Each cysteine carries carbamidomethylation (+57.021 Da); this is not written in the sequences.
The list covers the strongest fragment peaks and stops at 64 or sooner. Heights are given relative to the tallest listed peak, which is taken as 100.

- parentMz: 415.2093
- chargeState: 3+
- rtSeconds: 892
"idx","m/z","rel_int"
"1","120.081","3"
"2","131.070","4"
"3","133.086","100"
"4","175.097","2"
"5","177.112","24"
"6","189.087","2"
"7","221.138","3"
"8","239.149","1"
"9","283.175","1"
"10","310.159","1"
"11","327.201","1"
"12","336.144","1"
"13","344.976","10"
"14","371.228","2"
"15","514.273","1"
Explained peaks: 514.273 is y6²⁺, 189.087 is a2, 120.081 is immonium F
ID: SEIEK(+226.08)HFK
Posterior probability: 0.30
Next best: SEIEKHFK(+226.08) (0.10)
The fragments leave the site open.
Neutral mass: 1242.606 Da

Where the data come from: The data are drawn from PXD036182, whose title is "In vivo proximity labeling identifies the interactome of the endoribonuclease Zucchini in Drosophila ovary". Origin (species): Drosophila melanogaster. Experimental condition: material: ovary; extract: streptavidin-enriched biotinylated peptides. Digestion protease: trypsin. Tandem mass spectra were obtained on Orbitrap Eclipse by means of HCD fragmentation.